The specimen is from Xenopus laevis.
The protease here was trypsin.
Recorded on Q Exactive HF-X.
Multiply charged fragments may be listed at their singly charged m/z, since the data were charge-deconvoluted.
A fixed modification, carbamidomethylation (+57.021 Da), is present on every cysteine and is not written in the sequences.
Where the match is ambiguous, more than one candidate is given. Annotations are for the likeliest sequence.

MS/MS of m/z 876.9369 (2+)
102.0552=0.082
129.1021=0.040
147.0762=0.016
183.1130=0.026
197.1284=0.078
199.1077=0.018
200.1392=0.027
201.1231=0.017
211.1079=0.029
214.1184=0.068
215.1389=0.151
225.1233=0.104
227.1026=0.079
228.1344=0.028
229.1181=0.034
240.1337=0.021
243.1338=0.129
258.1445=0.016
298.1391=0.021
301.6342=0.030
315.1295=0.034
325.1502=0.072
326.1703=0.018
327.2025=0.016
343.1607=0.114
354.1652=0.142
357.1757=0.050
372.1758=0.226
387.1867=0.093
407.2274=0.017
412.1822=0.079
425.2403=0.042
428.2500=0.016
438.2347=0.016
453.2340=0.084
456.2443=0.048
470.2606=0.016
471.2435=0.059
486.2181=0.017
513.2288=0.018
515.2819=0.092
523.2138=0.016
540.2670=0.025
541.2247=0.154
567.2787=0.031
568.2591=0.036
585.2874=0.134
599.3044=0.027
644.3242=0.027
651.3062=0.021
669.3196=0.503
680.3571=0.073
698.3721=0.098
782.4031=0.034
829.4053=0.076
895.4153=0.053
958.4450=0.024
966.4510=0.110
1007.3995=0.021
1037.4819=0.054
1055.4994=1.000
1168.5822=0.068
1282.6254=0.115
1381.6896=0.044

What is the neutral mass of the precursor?
From (m/z − 1.00728) × 2 we get 1751.859 Da.

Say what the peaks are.
y4 (387.1867), y5 +K (515.2819), y6 +E (644.3242), y8 +GQ (829.4053), y9 +E (958.4450), y10 +P (1055.4994), y11 +I (1168.5822), y12 +N (1282.6254), y13 +V (1381.6896), b2 +EI (243.1338), b3 +E (372.1758), b4 +V (471.2435), b5 +N (585.2874), b6 +I (698.3721), y10-H2O (1037.4819), b2-H2O (225.1233), b3-H2O (354.1652), b4-H2O (453.2340), b5-H2O (567.2787), b5-NH3 (568.2591), b6-H2O (680.3571), a1 (102.0552), a2 (215.1389), int(PE-CO) (199.1077), int(NI-CO) (200.1392), int(EV-CO) (201.1231), int(EV-H2O) (211.1079), int(VN) (214.1184), int(PE) (227.1026), int(NI) (228.1344), int(EV) (229.1181), int(EK-H2O) (240.1337), int(EK) (258.1445), int(PEA) (298.1391), int(EGQ) (315.1295), int(EVN-H2O) (325.1502), int(VNI) (327.2025), int(EVN) (343.1607), int(PEGQ) (412.1822), int(IEVN) (456.2443), int(PEGQE) (541.2247), int(PEGQEK) (669.3196)

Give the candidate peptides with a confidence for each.
- EIEVNIPEGQEKPEAA (secure)

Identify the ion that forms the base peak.
m/z: 1055.4994 | Ion: y10 | Description: the last 10 residues (PEGQEKPEAA), charge 1+